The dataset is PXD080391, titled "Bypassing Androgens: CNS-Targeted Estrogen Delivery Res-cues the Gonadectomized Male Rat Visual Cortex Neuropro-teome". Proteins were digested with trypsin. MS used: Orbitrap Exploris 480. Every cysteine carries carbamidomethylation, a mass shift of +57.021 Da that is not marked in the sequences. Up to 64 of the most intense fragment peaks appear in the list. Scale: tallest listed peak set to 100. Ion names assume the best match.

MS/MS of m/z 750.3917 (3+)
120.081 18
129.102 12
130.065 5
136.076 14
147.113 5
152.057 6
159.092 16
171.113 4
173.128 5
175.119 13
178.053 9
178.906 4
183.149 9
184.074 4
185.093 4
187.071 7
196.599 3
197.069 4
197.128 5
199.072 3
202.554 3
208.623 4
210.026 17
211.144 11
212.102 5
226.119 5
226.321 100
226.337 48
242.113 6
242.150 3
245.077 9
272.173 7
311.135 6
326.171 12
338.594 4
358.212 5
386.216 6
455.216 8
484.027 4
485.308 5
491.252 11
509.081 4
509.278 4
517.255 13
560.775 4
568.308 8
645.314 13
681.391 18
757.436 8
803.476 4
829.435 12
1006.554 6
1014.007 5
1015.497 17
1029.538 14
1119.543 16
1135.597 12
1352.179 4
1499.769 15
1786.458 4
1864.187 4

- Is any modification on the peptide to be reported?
  No, none.

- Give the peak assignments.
  b7 = 681.391, y9 = 1015.497, y5 = 645.314, y4 = 517.255, y1 = 175.119, b11 = 1135.597, y7 = 829.435, int. PLD = 326.171, b2 = 211.144, a2 = 183.149, b6 = 568.308, int. PLDE = 455.216, y2 = 272.173, int. PGS = 242.113, b10 = 1006.554, y3 = 386.216

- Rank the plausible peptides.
  IPGSVNIPLDEVGEALQMNPR
Probability: 99%

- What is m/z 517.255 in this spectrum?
  The peak at m/z 517.255 is the ion y4, which here means the last 4 residues (MNPR), charge 1+.